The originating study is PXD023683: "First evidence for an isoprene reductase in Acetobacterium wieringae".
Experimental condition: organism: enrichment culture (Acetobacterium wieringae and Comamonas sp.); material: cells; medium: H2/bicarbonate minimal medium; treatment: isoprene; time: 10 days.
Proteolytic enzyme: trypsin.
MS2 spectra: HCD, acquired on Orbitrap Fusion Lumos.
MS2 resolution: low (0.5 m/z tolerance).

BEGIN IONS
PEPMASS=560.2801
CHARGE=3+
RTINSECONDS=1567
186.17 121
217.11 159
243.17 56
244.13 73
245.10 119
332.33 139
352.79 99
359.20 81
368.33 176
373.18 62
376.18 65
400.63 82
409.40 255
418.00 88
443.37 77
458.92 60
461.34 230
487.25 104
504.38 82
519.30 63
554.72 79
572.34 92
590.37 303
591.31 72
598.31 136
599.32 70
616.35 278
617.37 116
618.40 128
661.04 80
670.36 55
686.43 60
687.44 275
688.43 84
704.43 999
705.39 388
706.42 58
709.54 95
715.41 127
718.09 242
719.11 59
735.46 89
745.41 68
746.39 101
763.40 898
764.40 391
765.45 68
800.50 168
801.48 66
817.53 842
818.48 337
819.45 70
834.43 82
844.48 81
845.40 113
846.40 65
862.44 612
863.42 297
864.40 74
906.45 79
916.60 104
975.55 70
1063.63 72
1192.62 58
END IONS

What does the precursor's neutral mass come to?
Mass (neutral) 1677.818 Da, computed as (m/z − 1.00728) × 3.

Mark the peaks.
332.33 = y3 +GKK; 461.34 = y4 +E; 590.37 = y5 +E; 704.43 = y6 +N; 352.79 = y6^2; 817.53 = y7 +L; 409.40 = y7^2; 916.60 = y8 +V; 458.92 = y8^2; 1063.63 = y9 +F; 1192.62 = y10 +E; 661.04 = y11^2 +K; 718.09 = y12^2 +N; 245.10 = b2 +DE; 359.20 = b3 +N; 487.25 = b4 +K; 244.13 = b4^2; 616.35 = b5 +E; 763.40 = b6 +F; 862.44 = b7 +V; 975.55 = b8 +L; 443.37 = y4-H2O; 572.34 = y5-H2O; 686.43 = y6-H2O; 687.44 = y6-NH3; 800.50 = y7-NH3; 598.31 = b5-H2O; 745.41 = b6-H2O; 746.39 = b6-NH3; 844.48 = b7-H2O; 845.40 = b7-NH3; 217.11 = a2; 591.31 = y5+i; 617.37 = b5+i; 688.43 = y6-NH3+i; 705.39 = y6+i; 764.40 = b6+i; 801.48 = y7-NH3+i; 818.48 = y7+i; 846.40 = b7-NH3+i; 863.42 = b7+i

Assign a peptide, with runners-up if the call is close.
DENKEFVLNEEGKK (99%)

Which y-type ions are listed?
y3, y4, y5, y6, y7, y8, y9, y10, y11 and y12.